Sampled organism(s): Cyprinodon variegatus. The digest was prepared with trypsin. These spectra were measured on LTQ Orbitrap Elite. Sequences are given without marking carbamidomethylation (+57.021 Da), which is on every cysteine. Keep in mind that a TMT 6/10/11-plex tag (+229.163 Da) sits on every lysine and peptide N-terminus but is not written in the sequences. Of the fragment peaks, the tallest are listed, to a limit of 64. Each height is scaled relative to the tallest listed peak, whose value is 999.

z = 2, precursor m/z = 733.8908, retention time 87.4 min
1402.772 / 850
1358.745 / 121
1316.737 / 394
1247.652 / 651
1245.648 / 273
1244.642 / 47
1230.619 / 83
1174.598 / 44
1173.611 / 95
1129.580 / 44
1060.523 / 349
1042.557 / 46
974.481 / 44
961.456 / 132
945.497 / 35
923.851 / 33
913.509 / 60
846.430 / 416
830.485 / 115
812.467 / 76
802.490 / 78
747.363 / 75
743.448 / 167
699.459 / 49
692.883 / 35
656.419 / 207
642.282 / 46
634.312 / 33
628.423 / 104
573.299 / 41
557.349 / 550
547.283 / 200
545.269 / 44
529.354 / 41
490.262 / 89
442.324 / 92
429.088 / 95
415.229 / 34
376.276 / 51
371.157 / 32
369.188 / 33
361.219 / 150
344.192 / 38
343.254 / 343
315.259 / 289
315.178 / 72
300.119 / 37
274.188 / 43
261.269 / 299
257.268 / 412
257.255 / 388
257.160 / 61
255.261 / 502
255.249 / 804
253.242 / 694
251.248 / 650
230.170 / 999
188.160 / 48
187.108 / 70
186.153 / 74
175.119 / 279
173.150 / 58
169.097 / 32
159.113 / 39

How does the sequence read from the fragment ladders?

With m/z 733.8908 and charge 2+, the precursor has a neutral mass of 1465.767 Da.

y series (read from the C-terminus; start 19.018, water plus a proton):
y1 175.119: +156.101 = R
y2 274.188: +99.069 = V
y3 361.219: +87.031 = S
y4 490.262: +129.043 = E
Whole peptide (MH+) minus the last y ion: 976.51 = an unresolved gap

Start at 1.007 (a proton) and follow the b series from the N-terminus:
b1 343.254: +342.247 = L/I with the terminal +229.16
b2 442.324: +99.070 = V
b3 557.349: +115.025 = D
b4 656.419: +99.070 = V
b5 743.448: +87.029 = S
b6 830.485: +87.037 = S

Across the two ladders, b 830.485 to the complement of y 490.262: 147.03 = M(+15.99)

Sequence matched: IVDVSSM(ox)ESVR (theoretical mass 1465.765 Da). The ladders do not distinguish L from I.

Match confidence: high, 99%
Annotated peaks: y1 = 175.12; tag ion = 230.17; y2-NH3 = 257.16; y2 = 274.19; a1 = 315.26; b1 = 343.25; y3-NH3 = 344.19; y3 = 361.22; b2 = 442.32; y4 = 490.26; a3 = 529.35; b3 = 557.35; y5-CH4SO = 573.30; a4 = 628.42; b4 = 656.42; b5 = 743.45; y7-CH4SO = 747.36; a6 = 802.49; b6-H2O = 812.47; b6 = 830.49; y8-CH4SO = 846.43; y9-CH4SO = 961.46; b8-CH4SO = 1042.56; y10-CH4SO = 1060.52